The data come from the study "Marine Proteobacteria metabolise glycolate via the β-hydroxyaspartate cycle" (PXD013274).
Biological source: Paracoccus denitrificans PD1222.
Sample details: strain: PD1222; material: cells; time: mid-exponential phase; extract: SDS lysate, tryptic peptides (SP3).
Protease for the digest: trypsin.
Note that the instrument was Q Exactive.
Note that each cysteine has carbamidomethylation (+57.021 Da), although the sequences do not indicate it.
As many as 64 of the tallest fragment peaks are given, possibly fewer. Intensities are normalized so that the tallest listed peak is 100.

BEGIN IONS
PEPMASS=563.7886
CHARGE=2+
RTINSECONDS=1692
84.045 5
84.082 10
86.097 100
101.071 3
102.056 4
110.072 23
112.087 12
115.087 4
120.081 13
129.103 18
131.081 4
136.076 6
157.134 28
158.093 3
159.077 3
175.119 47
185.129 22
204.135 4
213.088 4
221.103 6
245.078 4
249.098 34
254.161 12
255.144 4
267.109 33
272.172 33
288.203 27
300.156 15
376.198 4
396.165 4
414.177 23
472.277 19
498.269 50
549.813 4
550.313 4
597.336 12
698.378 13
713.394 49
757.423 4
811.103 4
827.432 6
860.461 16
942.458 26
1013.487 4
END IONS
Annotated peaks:
175.12  y1
272.17  y2
498.27  y4
597.34  y5
698.38  y6
827.43  y7
942.46  y8
1013.49  y9
185.13  b2
300.16  b3
158.09  y1-NH3
254.16  y2-H2O
255.14  y2-NH3
157.13  a2
245.08  int DE
84.05  immonium E-H2O
86.10  immonium L/I
102.06  immonium E
112.09  immonium R-NH3
Possible sequences:
  LADETVPEPR	confident
Formula: C48H79N13O18 | Matched intensity: 55% | Bonds covered: 8 of 9 | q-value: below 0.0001 | From protein: Biotin carboxyl carrier protein / biotin carboxylase (Pden_0323, A1AYU3) | Species: Paracoccus denitrificans | Observed mass: 1125.563 Da | Order not shown by the fragments: P7-E8